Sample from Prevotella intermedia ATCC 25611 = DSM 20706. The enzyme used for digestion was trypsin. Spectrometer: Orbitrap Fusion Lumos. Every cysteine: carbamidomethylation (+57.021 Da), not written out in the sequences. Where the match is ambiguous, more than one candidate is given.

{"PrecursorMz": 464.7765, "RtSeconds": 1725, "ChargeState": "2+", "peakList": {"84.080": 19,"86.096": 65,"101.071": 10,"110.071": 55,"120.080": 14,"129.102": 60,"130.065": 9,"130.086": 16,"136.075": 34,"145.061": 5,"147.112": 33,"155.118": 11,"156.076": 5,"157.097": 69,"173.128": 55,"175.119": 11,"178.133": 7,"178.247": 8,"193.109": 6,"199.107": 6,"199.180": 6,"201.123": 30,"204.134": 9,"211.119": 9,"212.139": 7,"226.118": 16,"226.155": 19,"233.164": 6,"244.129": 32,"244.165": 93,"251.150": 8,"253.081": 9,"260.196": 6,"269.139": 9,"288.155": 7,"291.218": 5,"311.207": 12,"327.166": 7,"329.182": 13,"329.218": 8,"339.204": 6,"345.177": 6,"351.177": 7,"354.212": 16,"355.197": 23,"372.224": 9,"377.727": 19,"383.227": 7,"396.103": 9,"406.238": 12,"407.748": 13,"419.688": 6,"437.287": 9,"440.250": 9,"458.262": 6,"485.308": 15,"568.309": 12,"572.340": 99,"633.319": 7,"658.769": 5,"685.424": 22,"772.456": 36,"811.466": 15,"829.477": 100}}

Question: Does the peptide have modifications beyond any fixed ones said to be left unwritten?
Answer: None.

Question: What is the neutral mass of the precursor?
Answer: Take the m/z, subtract 1.00728, multiply what remains by 2, and you get 927.538 Da.

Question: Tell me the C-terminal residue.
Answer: Lysine, i.e. K.

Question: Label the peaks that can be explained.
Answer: 84.080 immonium K-NH3 | 86.096 immonium L/I | 101.071 immonium Q | 129.102 a2 | 130.086 y1-NH3 | 145.061 int GS | 147.112 y1 | 157.097 b2 | 173.128 int SI-CO | 201.123 int SI | 226.118 b3-H2O | 226.155 y2-H2O | 244.129 b3 | 244.165 y2 | 288.155 int SIS | 329.182 int SLQ | 339.204 b4-H2O | 345.177 int GSIS | 354.212 y3-H2O | 355.197 y3-NH3 | 372.224 y3 | 377.727 y7-H2O++ | 406.238 y8-H2O++ | 485.308 y4 | 572.340 y5 | 685.424 y6 | 772.456 y7 | 811.466 y8-H2O | 829.477 y8

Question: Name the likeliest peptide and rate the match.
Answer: VGSISLQPK
Confidence: very high, 99%

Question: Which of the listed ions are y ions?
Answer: y1, y2, y3, y4, y5, y6, y7 and y8.

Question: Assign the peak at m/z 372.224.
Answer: That's y3 at m/z 372.224, in other words the last 3 residues (QPK), charge 1+.

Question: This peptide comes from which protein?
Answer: Outer membrane protein beta-barrel domain-containing protein (CTM62_11425, A0A2D3L9X3), residues 23 to 31.

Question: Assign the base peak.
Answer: The signal at m/z 829.477 is annotated y8: the last 8 residues (GSISLQPK), charge 1+.